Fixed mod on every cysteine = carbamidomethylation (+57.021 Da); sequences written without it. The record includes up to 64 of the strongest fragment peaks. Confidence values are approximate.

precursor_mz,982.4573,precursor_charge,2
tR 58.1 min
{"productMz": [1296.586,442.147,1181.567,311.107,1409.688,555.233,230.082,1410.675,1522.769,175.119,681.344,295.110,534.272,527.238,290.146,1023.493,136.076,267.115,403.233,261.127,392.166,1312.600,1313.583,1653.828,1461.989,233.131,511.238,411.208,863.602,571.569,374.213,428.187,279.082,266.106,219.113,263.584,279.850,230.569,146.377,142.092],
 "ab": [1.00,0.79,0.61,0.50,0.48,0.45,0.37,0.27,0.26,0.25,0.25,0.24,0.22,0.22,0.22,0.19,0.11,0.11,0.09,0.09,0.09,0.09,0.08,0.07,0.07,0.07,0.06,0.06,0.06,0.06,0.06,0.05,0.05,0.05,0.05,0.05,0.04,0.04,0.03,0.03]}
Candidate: YM(+15.99)MLIDGTNEVFMIDR (confidence 0.80); else YMM(+15.99)LIDGTNEVFMIDR (confidence 0.15)
The doubt is over which residue is modified.
Protein: mRNA-capping enzyme (RNGTT, O60942)
Residues: 300-315
Measured neutral mass: 1962.900 Da
Marked peaks under the best match:
175.119  y1
290.146  y2
403.233  y3
534.272  y4
681.344  y5
1023.493  y8
1181.567  y10
1296.586  y11
1409.688  y12
1522.769  y13
1653.828  y14
311.107  b2
442.147  b3
555.233  b4
527.238  a4
279.082  M(+15.99)M internal
392.166  M(+15.99)ML internal
136.076  imm Y

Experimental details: Sampled organism(s): Homo sapiens. Protease: trypsin. The peptide ions were fragmented by HCD.